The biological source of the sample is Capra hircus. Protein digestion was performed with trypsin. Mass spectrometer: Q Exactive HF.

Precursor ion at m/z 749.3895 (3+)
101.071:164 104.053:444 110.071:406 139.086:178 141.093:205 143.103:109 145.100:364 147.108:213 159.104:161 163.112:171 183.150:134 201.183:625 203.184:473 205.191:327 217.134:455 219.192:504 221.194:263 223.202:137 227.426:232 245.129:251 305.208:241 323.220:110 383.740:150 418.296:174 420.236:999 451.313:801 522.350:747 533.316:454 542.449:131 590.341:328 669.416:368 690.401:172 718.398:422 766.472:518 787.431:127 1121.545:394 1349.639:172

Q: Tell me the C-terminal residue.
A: Lysine, written K.

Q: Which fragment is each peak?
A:
| m/z | ion |
|---|---|
| 451.31 | y1+ +K[iTRAQ8plex] |
| 522.35 | y2+ +A |
| 669.42 | y3+ +F |
| 766.47 | y4+ +P |
| 383.74 | y4++ |
| 420.24 | b1+ +[iTRAQ8plex]-D |
| 533.32 | b2+ +L |
| 590.34 | b3+ +G |
| 718.40 | b4+ +Q |
| 1349.64 | b10+ |
| 690.40 | a4+ |
| 245.13 | internal PF |
| 101.07 | immonium Q |
| 104.05 | immonium M |
| 305.21 | whole tag |

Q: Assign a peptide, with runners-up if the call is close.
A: [iTRAQ8plex]-DLGQSNSDLDMPFAK[iTRAQ8plex] (confidence 99%)